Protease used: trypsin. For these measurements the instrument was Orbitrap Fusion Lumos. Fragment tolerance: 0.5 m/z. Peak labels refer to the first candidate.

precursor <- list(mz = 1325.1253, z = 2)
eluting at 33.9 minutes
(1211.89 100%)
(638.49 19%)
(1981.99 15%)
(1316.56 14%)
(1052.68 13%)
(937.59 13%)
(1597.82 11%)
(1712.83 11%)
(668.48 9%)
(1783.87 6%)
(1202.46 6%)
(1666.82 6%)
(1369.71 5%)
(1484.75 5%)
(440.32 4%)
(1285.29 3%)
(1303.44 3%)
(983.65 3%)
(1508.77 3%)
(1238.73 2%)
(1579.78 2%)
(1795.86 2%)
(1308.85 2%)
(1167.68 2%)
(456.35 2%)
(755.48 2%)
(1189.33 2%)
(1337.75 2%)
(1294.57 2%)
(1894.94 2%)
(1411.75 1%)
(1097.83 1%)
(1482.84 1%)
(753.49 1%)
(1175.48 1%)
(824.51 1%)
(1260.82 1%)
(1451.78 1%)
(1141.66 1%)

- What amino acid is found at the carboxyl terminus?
  Arginine (R).

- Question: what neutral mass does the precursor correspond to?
  The neutral mass is 2648.236 Da, from (m/z − 1.00728) × 2.

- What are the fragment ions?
  638.49  y(6)
1981.99  y(20)
1052.68  y(10) or b(10)-H2O
937.59  y(9)
1597.82  b(16)
1712.83  b(17)
668.48  b(6)
1666.82  y(17)
983.65  b(9)
1508.77  y(15)
1238.73  y(12)
1795.86  y(18)
1167.68  y(11)
456.35  b(4)
755.48  b(7)
1337.75  y(13)
1894.94  y(19)
1411.75  b(14)
1482.84  b(15)
753.49  y(7)
824.51  y(8)
1451.78  y(14)
1141.66  b(11)

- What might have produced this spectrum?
  - IDARPDSVESAGNVADDLADAYTGAR | very high

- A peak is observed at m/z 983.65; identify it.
  The m/z 983.65 peak is b(9), meaning the first 9 residues (IDARPDSVE), charge 1+.

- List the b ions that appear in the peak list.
  b4, b6, b7, b9, b11, b14, b15, b16 and b17.

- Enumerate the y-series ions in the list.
  y6, y7, y8, y9, y11, y12, y13, y14, y15, y17, y18, y19 and y20.

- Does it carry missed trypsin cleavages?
  No missed cleavages.